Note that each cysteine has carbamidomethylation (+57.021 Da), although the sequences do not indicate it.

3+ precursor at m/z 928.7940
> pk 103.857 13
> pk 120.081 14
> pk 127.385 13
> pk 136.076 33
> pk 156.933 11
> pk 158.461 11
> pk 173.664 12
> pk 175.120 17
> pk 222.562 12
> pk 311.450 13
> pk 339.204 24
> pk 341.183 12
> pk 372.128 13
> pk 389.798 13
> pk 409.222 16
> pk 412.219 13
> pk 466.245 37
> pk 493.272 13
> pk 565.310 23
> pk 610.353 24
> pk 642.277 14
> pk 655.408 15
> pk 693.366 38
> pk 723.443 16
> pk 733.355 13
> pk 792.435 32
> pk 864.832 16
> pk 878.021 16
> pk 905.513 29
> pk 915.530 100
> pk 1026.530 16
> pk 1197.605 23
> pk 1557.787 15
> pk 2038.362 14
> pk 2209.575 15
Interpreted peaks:
m/z 175.120: y1
m/z 409.222: y3
m/z 466.245: y4
m/z 565.310: y5
m/z 693.366: y6
m/z 792.435: y7
m/z 905.513: y8
m/z 1197.605: y10
m/z 412.219: b5
m/z 610.353: b7
m/z 723.443: b8
m/z 493.272: b6-H2O
m/z 341.183: internal VSGP
m/z 120.081: imm. F
m/z 136.076: imm. Y
Sequence: AVSGPVVIAENMGGSAM(+15.99)YELVQVGSFR
Estimated probability: 60%
Runners-up: AVSGPVVIAENM(+15.99)GGSAMYELVQVGSFR (30%)
The peaks do not settle the modification site.
Protein match: H(+)-transporting two-sector ATPase (Tb04.5E12.370, Q580D6)
Residues: 19-45
Protein's organism: Trypanosoma brucei
Measured neutral mass: 2783.360 Da

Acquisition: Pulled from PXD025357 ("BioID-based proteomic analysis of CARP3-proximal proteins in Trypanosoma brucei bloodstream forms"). Origin (species): Trypanosoma brucei. Experimental condition: material: cells; time: bloodstream form. The peptides come from proteins digested with trypsin. The measurements were made on Q Exactive. The software merged each recognised isotope cluster into one peak at charge 1.